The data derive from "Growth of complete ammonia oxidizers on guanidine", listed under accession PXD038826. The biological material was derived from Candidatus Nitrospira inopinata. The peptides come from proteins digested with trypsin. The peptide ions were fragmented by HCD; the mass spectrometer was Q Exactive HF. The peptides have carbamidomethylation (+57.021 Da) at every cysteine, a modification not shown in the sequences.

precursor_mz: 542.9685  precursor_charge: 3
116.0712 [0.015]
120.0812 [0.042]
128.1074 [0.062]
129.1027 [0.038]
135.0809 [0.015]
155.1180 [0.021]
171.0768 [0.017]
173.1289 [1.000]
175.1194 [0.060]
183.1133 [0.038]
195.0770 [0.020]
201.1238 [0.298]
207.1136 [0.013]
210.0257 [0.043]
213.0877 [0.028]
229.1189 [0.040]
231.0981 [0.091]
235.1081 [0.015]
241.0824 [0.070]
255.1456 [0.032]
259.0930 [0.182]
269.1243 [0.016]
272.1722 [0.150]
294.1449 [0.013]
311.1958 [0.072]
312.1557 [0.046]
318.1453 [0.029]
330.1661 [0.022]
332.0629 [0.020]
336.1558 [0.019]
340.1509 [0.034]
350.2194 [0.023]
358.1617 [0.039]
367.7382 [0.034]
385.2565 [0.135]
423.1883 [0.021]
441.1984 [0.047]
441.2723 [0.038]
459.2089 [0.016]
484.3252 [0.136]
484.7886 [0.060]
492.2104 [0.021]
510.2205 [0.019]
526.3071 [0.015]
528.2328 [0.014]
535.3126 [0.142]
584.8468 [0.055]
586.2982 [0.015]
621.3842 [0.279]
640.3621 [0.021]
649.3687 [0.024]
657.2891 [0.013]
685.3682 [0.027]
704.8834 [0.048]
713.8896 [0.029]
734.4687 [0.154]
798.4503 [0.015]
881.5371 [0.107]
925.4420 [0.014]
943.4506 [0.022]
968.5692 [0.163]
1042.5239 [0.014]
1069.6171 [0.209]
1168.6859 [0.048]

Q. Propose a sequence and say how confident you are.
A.
1. TVEEVTSFLHVLPR, probability 0.99

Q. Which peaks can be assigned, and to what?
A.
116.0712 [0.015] [?]
120.0812 [0.042] [imm(F)]
128.1074 [0.062] [?]
129.1027 [0.038] [?]
135.0809 [0.015] [?]
155.1180 [0.021] [?]
171.0768 [0.017] [?]
173.1289 [1.000] [a2]
175.1194 [0.060] [y1]
183.1133 [0.038] [b2-H2O]
195.0770 [0.020] [?]
201.1238 [0.298] [b2]
207.1136 [0.013] [internal SF-CO]
210.0257 [0.043] [?]
213.0877 [0.028] [?]
229.1189 [0.040] [internal VE]
231.0981 [0.091] [internal EE-CO]
235.1081 [0.015] [internal SF]
241.0824 [0.070] [internal EE-H2O]
255.1456 [0.032] [y2-NH3]
259.0930 [0.182] [internal EE]
269.1243 [0.016] [?]
272.1722 [0.150] [y2]
294.1449 [0.013] [?]
311.1958 [0.072] [y5²⁺]
312.1557 [0.046] [b3-H2O]
318.1453 [0.029] [internal TSF-H2O]
330.1661 [0.022] [b3]
332.0629 [0.020] [?]
336.1558 [0.019] [internal TSF]
340.1509 [0.034] [internal VEE-H2O]
350.2194 [0.023] [internal LHV]
358.1617 [0.039] [internal VEE]
367.7382 [0.034] [y6²⁺]
385.2565 [0.135] [y3]
423.1883 [0.021] [?]
441.1984 [0.047] [b4-H2O]
441.2723 [0.038] [y7²⁺]
459.2089 [0.016] [b4]
484.3252 [0.136] [y4]
484.7886 [0.060] [y8²⁺]
492.2104 [0.021] [?]
510.2205 [0.019] [?]
526.3071 [0.015] [y9-H2O²⁺]
528.2328 [0.014] [?]
535.3126 [0.142] [y9²⁺]
584.8468 [0.055] [y10²⁺]
586.2982 [0.015] [?]
621.3842 [0.279] [y5]
640.3621 [0.021] [y11-H2O²⁺]
649.3687 [0.024] [y11²⁺]
657.2891 [0.013] [?]
685.3682 [0.027] [?]
704.8834 [0.048] [y12-H2O²⁺]
713.8896 [0.029] [y12²⁺]
734.4687 [0.154] [y6]
798.4503 [0.015] [?]
881.5371 [0.107] [y7]
925.4420 [0.014] [?]
943.4506 [0.022] [?]
968.5692 [0.163] [y8]
1042.5239 [0.014] [?]
1069.6171 [0.209] [y9]
1168.6859 [0.048] [y10]

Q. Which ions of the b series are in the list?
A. b2, b3 and b4.